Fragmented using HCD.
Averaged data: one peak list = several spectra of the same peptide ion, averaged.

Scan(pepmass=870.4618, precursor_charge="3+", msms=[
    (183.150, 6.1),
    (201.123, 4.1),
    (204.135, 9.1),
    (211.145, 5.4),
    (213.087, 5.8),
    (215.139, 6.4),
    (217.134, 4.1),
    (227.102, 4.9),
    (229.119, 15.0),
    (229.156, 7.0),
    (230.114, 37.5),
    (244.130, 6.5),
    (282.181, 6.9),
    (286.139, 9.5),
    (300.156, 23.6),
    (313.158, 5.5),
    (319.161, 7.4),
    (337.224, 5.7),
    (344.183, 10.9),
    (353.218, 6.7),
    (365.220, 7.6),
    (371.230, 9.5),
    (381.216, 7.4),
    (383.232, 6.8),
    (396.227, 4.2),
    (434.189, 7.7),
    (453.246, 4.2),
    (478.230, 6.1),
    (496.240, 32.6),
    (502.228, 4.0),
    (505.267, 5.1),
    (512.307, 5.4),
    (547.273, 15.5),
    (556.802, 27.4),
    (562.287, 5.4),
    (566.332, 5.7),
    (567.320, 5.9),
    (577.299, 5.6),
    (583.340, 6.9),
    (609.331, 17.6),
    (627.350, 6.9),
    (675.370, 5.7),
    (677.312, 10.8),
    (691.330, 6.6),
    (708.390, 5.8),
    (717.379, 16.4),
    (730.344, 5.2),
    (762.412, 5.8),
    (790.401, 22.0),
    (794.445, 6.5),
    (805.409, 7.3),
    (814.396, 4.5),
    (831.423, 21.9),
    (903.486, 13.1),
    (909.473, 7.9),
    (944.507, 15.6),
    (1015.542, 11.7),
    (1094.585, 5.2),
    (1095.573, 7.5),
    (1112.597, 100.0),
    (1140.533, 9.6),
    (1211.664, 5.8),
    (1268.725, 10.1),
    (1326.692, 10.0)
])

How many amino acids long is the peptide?
Peptide length = 25 residues.

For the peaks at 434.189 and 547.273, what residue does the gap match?
The interval measures 113.084 and matches leucine or isoleucine (L/I), residue mass 113.084.

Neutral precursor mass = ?
Multiplying (m/z − 1.00728) by 3 gives a neutral mass of 2608.364 Da.

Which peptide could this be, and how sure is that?
* LDAVIDYLPSPVDVPAINGILDDGK - near certain, 99%

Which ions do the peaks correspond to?
y2	204.135
y3	319.161
y4	434.189
y5	547.273
y7	717.379
y8	831.423
y9	944.507
y10	1015.542
y11	1112.597
y11++	556.802
y12	1211.664
y13	1326.692
b2	229.119
b3	300.156
b5	512.307
b7	790.401
b8	903.486
y8-NH3	814.396
y11-H2O	1094.585
y11-NH3	1095.573
b4-H2O	381.216
b6-H2O	609.331
a2	201.123
a7	762.412
internal LP-CO	183.150
internal LP	211.145
internal PAI	282.181
internal DAV	286.139
internal PAIN	396.227
internal PAING	453.246
internal PSPVD	496.240
internal IDYL	505.267
internal PAINGI	566.332